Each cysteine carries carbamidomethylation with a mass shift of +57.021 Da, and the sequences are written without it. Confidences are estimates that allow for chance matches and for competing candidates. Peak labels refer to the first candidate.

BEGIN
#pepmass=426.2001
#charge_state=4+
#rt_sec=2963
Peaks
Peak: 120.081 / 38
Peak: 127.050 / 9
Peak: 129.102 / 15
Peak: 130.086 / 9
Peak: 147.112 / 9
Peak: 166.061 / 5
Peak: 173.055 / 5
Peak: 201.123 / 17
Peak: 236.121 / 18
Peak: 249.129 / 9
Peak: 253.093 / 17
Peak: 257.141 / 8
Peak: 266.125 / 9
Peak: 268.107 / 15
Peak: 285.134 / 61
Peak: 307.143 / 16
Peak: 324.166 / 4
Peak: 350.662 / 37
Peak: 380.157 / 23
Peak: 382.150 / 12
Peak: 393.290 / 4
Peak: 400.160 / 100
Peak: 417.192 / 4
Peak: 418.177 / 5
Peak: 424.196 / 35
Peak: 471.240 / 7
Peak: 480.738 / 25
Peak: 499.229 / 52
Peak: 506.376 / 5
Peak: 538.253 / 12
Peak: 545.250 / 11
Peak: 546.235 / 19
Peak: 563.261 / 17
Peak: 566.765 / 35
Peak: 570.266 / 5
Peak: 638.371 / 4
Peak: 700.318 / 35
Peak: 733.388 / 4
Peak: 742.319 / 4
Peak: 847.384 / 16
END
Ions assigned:
m/z 120.081: Imm-F
m/z 129.102: y1-H2O+
m/z 130.086: y1-NH3+
m/z 147.112: y1+
m/z 173.055: int GD
m/z 253.093: int HD
m/z 257.141: a2+
m/z 266.125: int HQ
m/z 285.134: b2+
m/z 307.143: y2+
m/z 350.662: y5++
m/z 382.150: b3-H2O+
m/z 400.160: b3+
m/z 417.192: y3-H2O+
m/z 418.177: y3-NH3+
m/z 424.196: y6++
m/z 480.738: y7++
m/z 499.229: b4+
m/z 538.253: y8++
m/z 545.250: y4-H2O+
m/z 546.235: y4-NH3+
m/z 563.261: y4+
m/z 566.765: y9++
m/z 570.266: b5+
m/z 700.318: y5+
m/z 742.319: b7+
m/z 847.384: y6+
Possible sequences:
* FHDVAGDIFHQQCK (99%)
Molecular formula: C75H108N22O22S | Mass error: -1.0 ppm

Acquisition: The material is from Homo sapiens. Recorded for this sample: strain: HCA2-hTert; material: primary fibroblasts; genotype: ATG7 knockout; treatment: heavy SILAC labeling (13C6 Arg, 13C6 Lys); time: 6 days of labeling; medium: SILAC MEM with 15% dialyzed FBS; setting: confluent quiescent culture. Fragmentation was done with HCD.